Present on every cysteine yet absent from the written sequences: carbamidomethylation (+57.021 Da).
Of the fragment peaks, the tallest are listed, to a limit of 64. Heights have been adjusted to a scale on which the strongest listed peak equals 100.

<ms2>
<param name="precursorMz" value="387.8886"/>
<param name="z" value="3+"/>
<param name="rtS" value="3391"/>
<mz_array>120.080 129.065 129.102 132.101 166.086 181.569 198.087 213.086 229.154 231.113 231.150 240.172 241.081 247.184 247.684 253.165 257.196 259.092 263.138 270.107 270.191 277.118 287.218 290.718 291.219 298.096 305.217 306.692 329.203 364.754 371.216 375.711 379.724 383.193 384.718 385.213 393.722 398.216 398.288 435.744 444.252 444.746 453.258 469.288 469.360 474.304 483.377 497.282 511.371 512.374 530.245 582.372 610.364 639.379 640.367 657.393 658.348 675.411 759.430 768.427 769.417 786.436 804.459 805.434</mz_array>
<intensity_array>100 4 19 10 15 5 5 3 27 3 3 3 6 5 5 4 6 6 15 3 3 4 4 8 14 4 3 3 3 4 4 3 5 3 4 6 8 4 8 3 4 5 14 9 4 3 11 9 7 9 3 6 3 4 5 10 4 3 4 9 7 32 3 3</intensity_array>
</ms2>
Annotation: 132.101 -> y1 +L; 229.154 -> y2 +P; 257.196 -> b2 +KK; 129.102 -> b2 2+; 657.393 -> b6; 329.203 -> b6 2+; 786.436 -> b7 +E; 393.722 -> b7 2+; 240.172 -> b2-NH3; 639.379 -> b6-H2O; 640.367 -> b6-NH3; 768.427 -> b7-H2O; 769.417 -> b7-NH3; 384.718 -> b7-H2O 2+; 385.213 -> b7-NH3 2+; 241.081 -> internal EE-H2O; 259.092 -> internal EE; 277.118 -> internal EF; 120.080 -> immonium F
Sequence: KKLGTEEFPL
Chance of being right: 0.99
Mods: none
Theoretical neutral mass: 1160.6441 Da
Precursor mass error: -0.1 ppm
Bond coverage: 5 of 9
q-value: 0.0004
Termini: one end was not made by the enzyme
Residues the ladder does not order: L3-E6

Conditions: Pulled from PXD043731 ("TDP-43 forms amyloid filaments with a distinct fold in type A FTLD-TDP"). Species sampled: Homo sapiens. Sarkosyl-insoluble, pronase-treated TDP-43 filaments dissolved in HFIP, reduced, alkylated, chymotrypsin-digested, STAGE-tip fractionated; nanoLC C18 (HSS T3) on Orbitrap Eclipse, DDA HCD MS2. Digestion protease: chymotrypsin. Instrument and fragmentation method: Orbitrap Eclipse, HCD.